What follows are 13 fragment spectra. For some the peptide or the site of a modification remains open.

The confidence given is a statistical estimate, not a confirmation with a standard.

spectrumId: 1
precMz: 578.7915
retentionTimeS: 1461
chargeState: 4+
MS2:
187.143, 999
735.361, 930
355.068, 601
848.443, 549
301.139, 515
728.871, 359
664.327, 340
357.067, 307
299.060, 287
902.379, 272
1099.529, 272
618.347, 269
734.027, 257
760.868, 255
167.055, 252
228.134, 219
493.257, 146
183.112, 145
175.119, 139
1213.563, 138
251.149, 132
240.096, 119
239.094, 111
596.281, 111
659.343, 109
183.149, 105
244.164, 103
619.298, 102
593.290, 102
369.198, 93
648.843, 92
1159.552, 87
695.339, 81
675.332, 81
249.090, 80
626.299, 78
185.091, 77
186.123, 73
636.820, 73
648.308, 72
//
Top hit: INVMNRGDDTPLHLAASHGHR isolated at M+1
Confidence: good
Measured neutral mass: 2311.137 Da (M+1 peak)
Explained peaks:
175.12: y1
369.20: y3
593.29: y5
664.33: y6
735.36: y7
848.44: y8
493.26: y9 2+
648.84: y12 2+
695.34: y19 3+
1099.53: y20 2+
228.13: b2
1213.56: b11

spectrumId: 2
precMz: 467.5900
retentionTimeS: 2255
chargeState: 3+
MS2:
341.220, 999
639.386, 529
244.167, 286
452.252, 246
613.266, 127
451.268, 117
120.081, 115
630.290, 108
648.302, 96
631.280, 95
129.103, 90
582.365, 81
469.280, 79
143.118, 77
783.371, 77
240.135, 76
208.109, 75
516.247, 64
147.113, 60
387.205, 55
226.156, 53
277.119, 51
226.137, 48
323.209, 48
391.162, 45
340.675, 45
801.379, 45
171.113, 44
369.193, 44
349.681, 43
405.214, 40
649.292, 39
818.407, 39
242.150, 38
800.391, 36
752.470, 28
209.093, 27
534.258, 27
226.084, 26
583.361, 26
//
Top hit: EKFENLGIQPPK isolated at M+1
Confidence: good
Measured neutral mass: 1399.748 Da (M+1 peak)
Explained peaks:
147.11: y1
244.17: y2
341.22: y3
171.11: y3 2+
469.28: y4
582.37: y5
639.39: y6
752.47: y7
405.21: b3
534.26: b4
648.30: b5
818.41: b7
129.10: y1-H2O
226.16: y2-H2O
323.21: y3-H2O
451.27: y4-H2O
452.25: y4-NH3
240.14: b2-H2O
387.21: b3-H2O
516.25: b4-H2O
630.29: b5-H2O
631.28: b5-NH3
800.39: b7-H2O
801.38: b7-NH3
242.15: internal IQ
277.12: internal FE
391.16: internal FEN
120.08: imm(F)

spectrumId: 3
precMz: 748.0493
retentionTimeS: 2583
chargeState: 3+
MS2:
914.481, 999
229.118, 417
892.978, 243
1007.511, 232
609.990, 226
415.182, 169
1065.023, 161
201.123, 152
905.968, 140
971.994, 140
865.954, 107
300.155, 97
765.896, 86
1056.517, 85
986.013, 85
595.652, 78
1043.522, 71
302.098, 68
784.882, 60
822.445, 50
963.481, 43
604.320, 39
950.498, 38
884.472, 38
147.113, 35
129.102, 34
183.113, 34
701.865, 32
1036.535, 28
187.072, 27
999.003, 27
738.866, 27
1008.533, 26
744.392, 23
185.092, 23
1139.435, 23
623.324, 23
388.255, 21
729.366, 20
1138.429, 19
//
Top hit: LDADPSLQRVRQ(deam)EESEQIK
Confidence: tentative
Lower-ranked matches: LDADPSLQ(deam)RVRQEESEQIK [speculative]
Measured neutral mass: 2241.126 Da
Explained peaks (top candidate):
147.11: y1
388.26: y3
701.87: y11 2+
765.90: y12 2+
822.45: y13 2+
865.95: y14 2+
914.48: y15 2+
971.99: y16 2+
1007.51: y17 2+
1065.02: y18 2+
229.12: b2
300.16: b3
415.18: b4
129.10: y1-H2O
905.97: y15-NH3 2+
963.48: y16-NH3 2+
999.00: y17-NH3 2+
1056.52: y18-NH3 2+
201.12: a2
185.09: internal PS
187.07: internal DA
302.10: internal DAD

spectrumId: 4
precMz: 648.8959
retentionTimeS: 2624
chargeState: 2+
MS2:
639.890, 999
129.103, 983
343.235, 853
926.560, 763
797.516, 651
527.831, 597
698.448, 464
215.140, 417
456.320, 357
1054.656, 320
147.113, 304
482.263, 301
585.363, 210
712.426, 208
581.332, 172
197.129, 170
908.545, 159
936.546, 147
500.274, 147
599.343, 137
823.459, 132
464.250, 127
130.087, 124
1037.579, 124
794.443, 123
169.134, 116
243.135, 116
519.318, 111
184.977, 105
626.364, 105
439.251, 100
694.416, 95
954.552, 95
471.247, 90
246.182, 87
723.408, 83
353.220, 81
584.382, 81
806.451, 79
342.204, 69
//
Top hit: EIKEVIELPVK
Confidence: firm
Precursor error: +5.5 ppm | Measured neutral mass: 1295.777 Da
Explained peaks:
147.11: y1
246.18: y2
343.24: y3
456.32: y4
585.36: y5
698.45: y6
797.52: y7
926.56: y8
1054.66: y9
527.83: y9 2+
243.14: b2
500.27: b4
599.34: b5
712.43: b6
954.55: b8
129.10: y1-H2O
130.09: y1-NH3
908.55: y8-H2O
519.32: y9-NH3 2+
353.22: b3-H2O
482.26: b4-H2O
581.33: b5-H2O
694.42: b6-H2O
823.46: b7-H2O
936.55: b8-H2O
215.14: a2
639.89: prec-H2O 2+
169.13: internal PV-CO
197.13: internal PV
342.20: internal EVI
471.25: internal EVIE

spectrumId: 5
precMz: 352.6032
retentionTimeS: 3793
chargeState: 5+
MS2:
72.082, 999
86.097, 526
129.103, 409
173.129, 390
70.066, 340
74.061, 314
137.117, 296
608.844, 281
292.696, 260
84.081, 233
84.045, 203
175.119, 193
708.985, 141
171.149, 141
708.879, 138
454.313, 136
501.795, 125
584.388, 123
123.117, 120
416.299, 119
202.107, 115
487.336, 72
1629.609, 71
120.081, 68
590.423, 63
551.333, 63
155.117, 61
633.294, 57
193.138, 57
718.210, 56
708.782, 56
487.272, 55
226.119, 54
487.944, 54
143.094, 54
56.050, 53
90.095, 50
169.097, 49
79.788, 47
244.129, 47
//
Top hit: TVVN(deam)KDVFRDPALKR
Confidence: firm
Precursor error: +0.5 ppm | Measured neutral mass: 1757.980 Da
Explained peaks:
175.12: y1
416.30: y3
487.34: y4
584.39: y5
292.70: y5 2+
501.80: y8 2+
551.33: y9 2+
608.84: y10 2+
487.27: y12 3+
74.06: a1
173.13: a2
169.10: internal PA
244.13: internal N(deam)K
70.07: imm(P)
72.08: imm(V)
84.08: imm(K-NH3)
86.10: imm(L/I)
120.08: imm(F)

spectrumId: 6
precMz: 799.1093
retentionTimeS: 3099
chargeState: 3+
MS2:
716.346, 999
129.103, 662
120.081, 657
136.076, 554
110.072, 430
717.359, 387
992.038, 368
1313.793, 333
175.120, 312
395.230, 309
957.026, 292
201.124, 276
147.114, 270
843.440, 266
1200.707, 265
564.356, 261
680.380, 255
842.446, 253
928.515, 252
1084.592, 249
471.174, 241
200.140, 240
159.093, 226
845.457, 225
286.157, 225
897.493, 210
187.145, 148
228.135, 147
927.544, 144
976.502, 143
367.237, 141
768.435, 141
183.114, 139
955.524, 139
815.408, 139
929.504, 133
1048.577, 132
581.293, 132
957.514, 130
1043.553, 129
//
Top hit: QVALADAILINKTDLVPEEDVK isolated at M+1
Confidence: good
Measured neutral mass: 2394.306 Da (M+1 peak)
Explained peaks:
147.11: y1
716.35: y6
815.41: y7
928.52: y8
992.04: y18 2+
1048.58: y19 2+
228.14: b2
129.10: y1-H2O
395.23: b4-NH3
581.29: b6-NH3
200.14: a2
471.17: internal PEED

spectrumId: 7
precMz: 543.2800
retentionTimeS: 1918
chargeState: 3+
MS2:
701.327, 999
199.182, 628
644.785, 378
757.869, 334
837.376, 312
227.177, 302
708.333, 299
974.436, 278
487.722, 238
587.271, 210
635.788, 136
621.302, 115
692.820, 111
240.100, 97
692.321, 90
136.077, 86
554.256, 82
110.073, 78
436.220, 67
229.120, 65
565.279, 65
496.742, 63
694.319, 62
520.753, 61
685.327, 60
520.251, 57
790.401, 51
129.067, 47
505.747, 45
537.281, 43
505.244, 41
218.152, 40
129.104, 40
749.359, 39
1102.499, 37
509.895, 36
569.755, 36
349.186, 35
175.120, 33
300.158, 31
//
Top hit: unknown
Measured neutral mass: 1626.818 Da

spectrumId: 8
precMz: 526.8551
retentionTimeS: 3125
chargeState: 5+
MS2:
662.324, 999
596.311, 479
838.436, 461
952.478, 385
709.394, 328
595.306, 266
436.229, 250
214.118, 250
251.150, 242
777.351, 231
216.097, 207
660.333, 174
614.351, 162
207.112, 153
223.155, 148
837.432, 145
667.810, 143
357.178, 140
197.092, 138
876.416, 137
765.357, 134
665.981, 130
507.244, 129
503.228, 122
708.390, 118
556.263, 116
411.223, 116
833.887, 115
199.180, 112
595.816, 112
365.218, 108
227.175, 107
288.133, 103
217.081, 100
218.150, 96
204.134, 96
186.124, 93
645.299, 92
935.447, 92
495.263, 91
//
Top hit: GTFSQLSELHC(cam)DKLHVDPENFR isolated at M+1
Confidence: good
Measured neutral mass: 2629.239 Da (M+1 peak)
Explained peaks:
436.23: y3
662.32: y5
777.35: y6
876.42: y7
507.24: y8 2+
765.36: y12 2+
833.89: y13 2+
556.26: y13 3+
665.98: y16 3+
645.30: y5-NH3
288.13: b3-H2O
503.23: b5-H2O

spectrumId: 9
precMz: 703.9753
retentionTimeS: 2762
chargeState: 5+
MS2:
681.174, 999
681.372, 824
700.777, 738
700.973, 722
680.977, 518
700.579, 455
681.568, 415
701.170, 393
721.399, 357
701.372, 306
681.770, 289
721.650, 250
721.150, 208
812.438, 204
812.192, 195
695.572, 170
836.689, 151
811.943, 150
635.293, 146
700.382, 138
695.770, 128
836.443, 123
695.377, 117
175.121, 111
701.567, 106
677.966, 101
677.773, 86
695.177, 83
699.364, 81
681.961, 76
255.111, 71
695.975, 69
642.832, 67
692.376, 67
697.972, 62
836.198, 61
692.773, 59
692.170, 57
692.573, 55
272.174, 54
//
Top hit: DRPHEGTRPVRAVFVSEGKILTTGFSRMSER
Confidence: tentative
Measured neutral mass: 3514.840 Da
Explained peaks:
175.12: y1
642.83: y11 2+
699.36: y12 2+
635.29: b5
255.11: b2-NH3
700.38: prec-H2O 5+
700.58: prec-NH3 5+
700.78: prec-NH3 5+ isotope
700.97: prec-NH3 5+ 2nd isotope
701.17: prec-NH3 5+ 3rd isotope

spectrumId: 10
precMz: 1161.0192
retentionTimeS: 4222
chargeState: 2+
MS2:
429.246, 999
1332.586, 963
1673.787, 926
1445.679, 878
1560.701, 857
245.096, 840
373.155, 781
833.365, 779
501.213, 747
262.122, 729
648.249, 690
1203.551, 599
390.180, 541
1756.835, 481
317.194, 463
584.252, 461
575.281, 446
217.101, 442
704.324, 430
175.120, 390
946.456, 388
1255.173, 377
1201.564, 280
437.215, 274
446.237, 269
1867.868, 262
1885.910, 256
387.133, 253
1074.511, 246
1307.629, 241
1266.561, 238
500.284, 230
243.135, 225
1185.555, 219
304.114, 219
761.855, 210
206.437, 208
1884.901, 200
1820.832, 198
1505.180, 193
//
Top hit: (ac)-MAQQM(ox)LDLEEQLEEEEAAR
Confidence: firm
Precursor error: +1.7 ppm | Measured neutral mass: 2320.024 Da
Explained peaks:
175.12: y1
317.19: y3
446.24: y4
575.28: y5
704.32: y6
833.37: y7
946.46: y8
1074.51: y9
1203.55: y10
1332.59: y11
1445.68: y12
1560.70: y13
1673.79: y14
1820.83: y15
245.10: b2
373.16: b3
501.21: b4
648.25: b5
1756.84: y15-CH4SO
584.25: b5-CH4SO
217.10: a2
243.14: internal LE

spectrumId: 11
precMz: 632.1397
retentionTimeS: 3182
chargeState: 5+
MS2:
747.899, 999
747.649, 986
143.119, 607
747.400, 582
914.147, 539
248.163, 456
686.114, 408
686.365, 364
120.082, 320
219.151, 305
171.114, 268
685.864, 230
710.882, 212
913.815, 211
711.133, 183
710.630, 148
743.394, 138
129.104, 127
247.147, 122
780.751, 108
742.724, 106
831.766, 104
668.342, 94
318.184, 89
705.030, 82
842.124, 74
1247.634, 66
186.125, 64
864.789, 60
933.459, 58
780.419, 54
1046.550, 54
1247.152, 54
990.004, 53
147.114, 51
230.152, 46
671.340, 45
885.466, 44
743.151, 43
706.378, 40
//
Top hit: AVFVSEGKILTTGFSRMSERQVALWDTK
Confidence: good
Precursor error: +5.8 ppm | Measured neutral mass: 3155.662 Da
Explained peaks:
147.11: y1
248.16: y2
671.34: y17 3+
705.03: y18 3+
742.72: y19 3+
780.42: y20 3+
842.12: y22 3+
914.15: y24 3+
171.11: b2
318.18: b3
129.10: y1-H2O
230.15: y2-H2O
143.12: a2
120.08: imm(F)
780.75: y20 3+ isotope

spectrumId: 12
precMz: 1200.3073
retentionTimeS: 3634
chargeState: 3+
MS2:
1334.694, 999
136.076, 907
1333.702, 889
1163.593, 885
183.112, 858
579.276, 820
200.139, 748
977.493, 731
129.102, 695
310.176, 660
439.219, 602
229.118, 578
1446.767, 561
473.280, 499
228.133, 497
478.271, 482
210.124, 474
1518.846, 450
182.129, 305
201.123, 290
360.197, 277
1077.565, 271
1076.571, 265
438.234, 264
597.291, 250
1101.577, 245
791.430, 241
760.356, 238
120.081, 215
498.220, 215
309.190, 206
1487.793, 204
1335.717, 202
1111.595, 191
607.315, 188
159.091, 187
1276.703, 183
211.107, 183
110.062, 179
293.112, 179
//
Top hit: QVVESAYEVIKLKGYTSWAIGLSVADLAESIMK
Confidence: good
Precursor error: -0.1 ppm | Measured neutral mass: 3597.900 Da
Explained peaks:
478.27: y4
607.32: y5
791.43: y7
977.49: y9
1076.57: y10
1163.59: y11
1276.70: y12
1333.70: y13
1446.77: y14
228.13: b2
129.10: y1-H2O
1111.60: y21-H2O 2+
210.12: b2-H2O
211.11: b2-NH3
309.19: b3-H2O
310.18: b3-NH3
438.23: b4-H2O
439.22: b4-NH3
597.29: b6-NH3
760.36: b7-NH3
1487.79: b28-H2O 2+
200.14: a2
183.11: internal LS-H2O
201.12: internal LS
229.12: internal VE
293.11: internal YE
136.08: imm(Y)
159.09: imm(W)
1077.57: y10 isotope
1334.69: y13 isotope

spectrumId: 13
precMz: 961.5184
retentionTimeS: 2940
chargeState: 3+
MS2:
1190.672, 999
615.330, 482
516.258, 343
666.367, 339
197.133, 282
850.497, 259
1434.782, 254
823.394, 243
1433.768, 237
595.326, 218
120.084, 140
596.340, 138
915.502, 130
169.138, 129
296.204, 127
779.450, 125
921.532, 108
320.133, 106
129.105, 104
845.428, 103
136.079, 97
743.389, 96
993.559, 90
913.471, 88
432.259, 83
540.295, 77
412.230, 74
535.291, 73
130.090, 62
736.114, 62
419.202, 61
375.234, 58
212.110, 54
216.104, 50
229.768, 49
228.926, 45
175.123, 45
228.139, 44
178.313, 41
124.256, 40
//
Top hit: MRPLLC(cam)ALAGLALLC(cam)AVGALADGREDR
Confidence: tentative
Measured neutral mass: 2881.533 Da
Explained peaks: nothing assigned

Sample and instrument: The specimen is from Homo sapiens. Proteolytic enzyme: trypsin. Fragmentation technique: HCD.